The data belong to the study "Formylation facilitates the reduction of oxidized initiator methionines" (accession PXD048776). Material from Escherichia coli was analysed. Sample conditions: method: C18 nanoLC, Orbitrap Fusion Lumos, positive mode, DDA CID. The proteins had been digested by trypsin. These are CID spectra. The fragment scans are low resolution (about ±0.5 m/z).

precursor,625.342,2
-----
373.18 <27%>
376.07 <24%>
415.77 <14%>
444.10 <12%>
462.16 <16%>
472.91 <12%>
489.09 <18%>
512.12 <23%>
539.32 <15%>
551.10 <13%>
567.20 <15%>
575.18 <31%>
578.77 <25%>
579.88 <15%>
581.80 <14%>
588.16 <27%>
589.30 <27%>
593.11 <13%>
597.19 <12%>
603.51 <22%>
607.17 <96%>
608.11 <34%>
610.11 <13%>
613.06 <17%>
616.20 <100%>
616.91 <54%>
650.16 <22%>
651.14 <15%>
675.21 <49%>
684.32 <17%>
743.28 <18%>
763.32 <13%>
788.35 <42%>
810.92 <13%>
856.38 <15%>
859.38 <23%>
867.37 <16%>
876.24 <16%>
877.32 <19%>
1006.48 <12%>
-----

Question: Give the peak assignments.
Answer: 376.07 is y3, 444.10 is b5-H2O, 462.16 is b5, 489.09 is y4, 539.32 is y10 2+, 575.18 is b6, 588.16 is y5, 616.20 is prec-H2O 2+, 675.21 is y6, 743.28 is b8-H2O, 788.35 is y7, 856.38 is b9-H2O, 859.38 is y8, 1006.48 is y9

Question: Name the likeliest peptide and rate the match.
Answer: ATAFAISVINDK, 0.99

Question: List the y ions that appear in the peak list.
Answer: y3, y4, y5, y6, y7, y8, y9 and y10.

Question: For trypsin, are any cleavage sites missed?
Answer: No missed cleavages.

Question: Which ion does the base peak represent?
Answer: At m/z 616.20: prec-H2O 2+, corresponding to the whole peptide after loss of water.

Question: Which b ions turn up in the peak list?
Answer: b5 and b6.